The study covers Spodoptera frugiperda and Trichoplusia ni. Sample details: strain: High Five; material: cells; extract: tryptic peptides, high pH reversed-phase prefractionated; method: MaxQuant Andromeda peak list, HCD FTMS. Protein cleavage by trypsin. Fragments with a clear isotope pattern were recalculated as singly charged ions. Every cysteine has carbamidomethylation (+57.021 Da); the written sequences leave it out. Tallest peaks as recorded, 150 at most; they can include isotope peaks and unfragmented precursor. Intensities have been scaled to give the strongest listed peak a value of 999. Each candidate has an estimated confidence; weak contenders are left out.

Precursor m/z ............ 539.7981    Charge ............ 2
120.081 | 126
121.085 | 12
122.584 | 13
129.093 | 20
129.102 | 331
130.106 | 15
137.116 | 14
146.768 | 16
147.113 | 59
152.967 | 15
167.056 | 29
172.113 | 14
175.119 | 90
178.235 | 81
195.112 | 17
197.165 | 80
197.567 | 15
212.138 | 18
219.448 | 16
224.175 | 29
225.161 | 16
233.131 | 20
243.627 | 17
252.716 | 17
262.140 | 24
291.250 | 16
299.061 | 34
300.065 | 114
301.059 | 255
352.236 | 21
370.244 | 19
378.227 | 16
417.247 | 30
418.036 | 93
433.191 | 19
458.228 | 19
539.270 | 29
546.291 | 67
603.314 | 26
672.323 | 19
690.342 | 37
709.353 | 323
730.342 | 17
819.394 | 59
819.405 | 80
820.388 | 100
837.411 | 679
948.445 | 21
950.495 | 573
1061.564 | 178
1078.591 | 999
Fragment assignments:
| m/z | ion |
|---|---|
| 175.119 | y1 |
| 224.175 | b2-H2O |
| 225.161 | b2-NH3 |
| 352.236 | b3-H2O |
| 370.244 | b3 |
| 417.247 | y3 |
| 546.291 | y4 |
| 709.353 | y5 |
| 819.405 | y6-H2O |
| 820.388 | y6-NH3 |
| 837.411 | y6 |
| 950.495 | y7 |
| 1078.591 | precursor |
Suggested sequence: KLQYEIER
Estimated confidence: 99%
PTMs: none
Calculated mass: 1077.5819 Da
Explained intensity: 61%
Bond coverage: 6 of 7
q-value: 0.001